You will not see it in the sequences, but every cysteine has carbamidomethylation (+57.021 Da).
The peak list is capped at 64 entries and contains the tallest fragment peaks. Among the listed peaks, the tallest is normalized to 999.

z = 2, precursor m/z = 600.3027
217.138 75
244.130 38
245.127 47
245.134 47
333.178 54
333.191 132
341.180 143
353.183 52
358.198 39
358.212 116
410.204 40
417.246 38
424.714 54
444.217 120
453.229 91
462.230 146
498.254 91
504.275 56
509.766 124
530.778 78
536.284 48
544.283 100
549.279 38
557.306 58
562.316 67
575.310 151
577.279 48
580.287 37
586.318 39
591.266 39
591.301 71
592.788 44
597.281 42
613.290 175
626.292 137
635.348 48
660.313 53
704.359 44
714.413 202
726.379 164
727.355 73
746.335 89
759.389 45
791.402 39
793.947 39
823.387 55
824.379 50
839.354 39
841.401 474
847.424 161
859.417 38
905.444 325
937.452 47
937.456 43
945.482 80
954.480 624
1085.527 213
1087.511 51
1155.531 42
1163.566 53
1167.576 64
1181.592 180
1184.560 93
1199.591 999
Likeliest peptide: IMIDLDGTPN(-17.03)K (25%); else something unlisted (75%)
Observed mass: 1198.591 Da
Annotation:
244.130 → y2
341.180 → y3
727.355 → y7
245.134 → b2
358.212 → b3
586.318 → b5
859.417 → b8
824.379 → y8-18
937.456 → y9-18
841.401 → b8-18
217.138 → a2
591.301 → p-18^2
1199.591 → p

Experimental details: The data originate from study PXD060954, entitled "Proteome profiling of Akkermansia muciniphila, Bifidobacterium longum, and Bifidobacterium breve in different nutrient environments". Derived from Akkermansia muciniphila ATCC BAA-835. The sample was digested using trypsin. MS instrument: timsTOF Pro.